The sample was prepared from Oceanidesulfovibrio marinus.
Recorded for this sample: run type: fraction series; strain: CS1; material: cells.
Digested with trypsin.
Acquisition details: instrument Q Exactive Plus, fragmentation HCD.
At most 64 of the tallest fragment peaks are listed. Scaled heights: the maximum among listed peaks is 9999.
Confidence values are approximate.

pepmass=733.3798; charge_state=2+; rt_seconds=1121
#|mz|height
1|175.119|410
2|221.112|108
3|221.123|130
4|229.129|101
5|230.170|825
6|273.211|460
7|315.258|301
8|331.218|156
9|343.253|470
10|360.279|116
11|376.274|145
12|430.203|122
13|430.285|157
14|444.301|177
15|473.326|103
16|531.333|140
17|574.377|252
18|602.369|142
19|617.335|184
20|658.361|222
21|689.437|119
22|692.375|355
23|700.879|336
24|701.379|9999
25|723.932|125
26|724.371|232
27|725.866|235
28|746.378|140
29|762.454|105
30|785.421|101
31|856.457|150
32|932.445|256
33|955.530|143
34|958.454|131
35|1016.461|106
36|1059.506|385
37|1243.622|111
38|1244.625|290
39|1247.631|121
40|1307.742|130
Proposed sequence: [TMT6plex]-LTM[Oxidation]EEAVSNAR [90%]
Mods: a TMT 6/10/11-plex tag on the N-terminus and oxidation on M3
Calculated mass: 1464.7445 Da
Explained intensity: 76%
Bond coverage: 5 of 10
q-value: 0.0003
Stretches of unproven order: M3-E4, A6-A10
Peak assignments: {"y1": 175.119, "y2-NH3": 229.129, "cleaved tag": 230.170, "a1": 315.258, "b1": 343.253, "y4-NH3": 430.203, "b2": 444.301, "y6": 617.335, "parent-CH4SO++": 701.379, "parent-H2O++": 724.371, "y7": 746.378, "b5-CH4SO": 785.421, "b6-CH4SO": 856.457, "b7-CH4SO": 955.530, "y9-CH4SO": 958.454, "y10-CH4SO": 1059.506}